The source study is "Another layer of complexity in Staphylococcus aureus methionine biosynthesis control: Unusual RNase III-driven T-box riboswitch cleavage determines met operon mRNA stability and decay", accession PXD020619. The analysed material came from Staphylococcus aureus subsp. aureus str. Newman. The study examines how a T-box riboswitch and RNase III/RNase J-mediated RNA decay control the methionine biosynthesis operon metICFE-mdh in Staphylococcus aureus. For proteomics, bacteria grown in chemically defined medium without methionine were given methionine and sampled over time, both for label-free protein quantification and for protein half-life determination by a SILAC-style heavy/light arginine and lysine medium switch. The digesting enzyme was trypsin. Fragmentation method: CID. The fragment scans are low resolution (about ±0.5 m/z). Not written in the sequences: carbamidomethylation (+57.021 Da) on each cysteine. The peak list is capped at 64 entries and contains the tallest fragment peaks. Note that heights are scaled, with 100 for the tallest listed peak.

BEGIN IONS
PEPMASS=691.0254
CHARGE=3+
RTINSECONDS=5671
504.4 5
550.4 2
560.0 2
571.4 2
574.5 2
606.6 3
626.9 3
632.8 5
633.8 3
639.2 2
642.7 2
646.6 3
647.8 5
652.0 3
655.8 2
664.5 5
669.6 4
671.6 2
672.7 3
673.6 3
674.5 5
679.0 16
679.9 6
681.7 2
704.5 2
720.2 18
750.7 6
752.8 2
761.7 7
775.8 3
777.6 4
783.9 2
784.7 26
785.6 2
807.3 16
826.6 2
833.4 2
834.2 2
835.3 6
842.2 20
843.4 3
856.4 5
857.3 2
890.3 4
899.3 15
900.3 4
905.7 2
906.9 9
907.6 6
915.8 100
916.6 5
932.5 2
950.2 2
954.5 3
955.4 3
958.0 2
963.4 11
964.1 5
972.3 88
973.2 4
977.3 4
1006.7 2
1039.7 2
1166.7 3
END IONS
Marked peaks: 504.4 [b4] | 550.4 [y4] | 664.5 [y5] | 704.5 [b11++] | 720.2 [y11++] | 777.6 [y6] | 784.7 [y12++] | 842.2 [y13++] | 899.3 [b14++] | 906.9 [y14-H2O++ or y14-NH3++] | 915.8 [y14++] | 963.4 [b15++ or y15-H2O++] | 972.3 [y15++] | 1006.7 [y8] | 1166.7 [b9]
Peptide call: KLFDEFRETQINFQQK (99%)
Modified residues: none | Chemical formula: C94H143N25O28 | Calculated monoisotopic mass: 2070.0534 Da | Error: +0.4 ppm | Backbone bonds with an ion: 11 of 15 | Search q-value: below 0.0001 | Protein: UPF0342 protein NWMN_1737 (NWMN_1737, A6QI27) | Location: 40-55 | Protein's organism: Staphylococcus aureus | Measured neutral mass: 2070.054 Da | Order not shown by the fragments: F6-E8, F13-Q14, Q15-K16